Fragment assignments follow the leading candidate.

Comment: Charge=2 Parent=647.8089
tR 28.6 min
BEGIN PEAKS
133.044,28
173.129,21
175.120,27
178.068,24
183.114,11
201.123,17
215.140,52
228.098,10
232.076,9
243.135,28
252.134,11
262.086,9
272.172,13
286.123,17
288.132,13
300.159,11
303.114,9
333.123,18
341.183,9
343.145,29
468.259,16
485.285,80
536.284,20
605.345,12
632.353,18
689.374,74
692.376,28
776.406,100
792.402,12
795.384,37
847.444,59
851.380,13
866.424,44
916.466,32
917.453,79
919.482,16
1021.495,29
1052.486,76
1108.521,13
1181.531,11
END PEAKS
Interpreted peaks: 175.120 y1, 215.140 a2, 232.076 ACG internal, 243.135 b2, 272.172 y2, 300.159 b3, 536.284 y4, 692.376 y6, 795.384 y7, 866.424 y8, 1052.486 y10, 1181.531 y11
Call: LEGEACGVYTPR
Reliability: very high, 99%
Close rivals: none close
Monoisotopic mass: 1293.6023 Da; Precursor mass error: +0.7 ppm; Explained intensity: 31%; Bonds covered: 9 of 11; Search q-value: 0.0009; Protein's organism: Homo sapiens; Precursor neutral mass: 1293.603 Da; Order not fixed by the main ion series: G7-V8, Y9-T10

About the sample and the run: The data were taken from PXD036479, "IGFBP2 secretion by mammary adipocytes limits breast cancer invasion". Organism: Homo sapiens. Recorded for this sample: material: conditioned medium; extract: GFP-trap immunoprecipitation after DTBP cross-linking. Proteolysis: trypsin. Setup: Q Exactive HF, HCD.